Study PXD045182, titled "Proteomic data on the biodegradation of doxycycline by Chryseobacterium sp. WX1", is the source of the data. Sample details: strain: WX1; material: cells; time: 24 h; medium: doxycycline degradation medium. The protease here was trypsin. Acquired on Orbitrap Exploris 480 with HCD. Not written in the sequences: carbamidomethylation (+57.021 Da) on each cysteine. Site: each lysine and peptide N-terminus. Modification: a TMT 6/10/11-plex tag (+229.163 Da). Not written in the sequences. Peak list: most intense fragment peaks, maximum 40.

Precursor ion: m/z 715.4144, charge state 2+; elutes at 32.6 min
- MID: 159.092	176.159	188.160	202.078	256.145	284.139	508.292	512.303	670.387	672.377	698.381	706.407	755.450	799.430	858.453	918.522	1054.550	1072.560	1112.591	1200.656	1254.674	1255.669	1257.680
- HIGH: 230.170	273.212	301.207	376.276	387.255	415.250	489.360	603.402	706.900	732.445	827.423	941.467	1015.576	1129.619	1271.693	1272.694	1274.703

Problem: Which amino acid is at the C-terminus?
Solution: Lysine, written K.

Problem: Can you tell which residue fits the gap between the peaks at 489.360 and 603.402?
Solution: For a gap of 114.042, the match is asparagine (N), with residue mass 114.043.

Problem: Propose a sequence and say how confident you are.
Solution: ANPWENLK (99%)

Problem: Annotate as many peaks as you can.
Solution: {"immonium W": 159.09, "tag ion": 230.17, "int PW-CO": 256.15, "a1": 273.21, "int PW": 284.14, "b1": 301.21, "y1": 376.28, "a2": 387.26, "b2": 415.25, "y2": 489.36, "y6++": 508.29, "b3": 512.30, "y3": 603.40, "a4": 670.39, "b4": 698.38, "prec-H2O++": 706.41, "prec-NH3++": 706.90, "y4": 732.45, "a5": 799.43, "b5": 827.42, "y5": 918.52, "b6": 941.47, "y6": 1015.58, "b7": 1054.55, "y7-NH3": 1112.59, "y7": 1129.62}

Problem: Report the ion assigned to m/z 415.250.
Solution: m/z: 415.250 | Ion: b2 | Description: the first 2 residues (AN), charge 1+

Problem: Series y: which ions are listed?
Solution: y1, y2, y3, y4, y5, y6 and y7.

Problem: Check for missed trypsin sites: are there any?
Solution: It has none.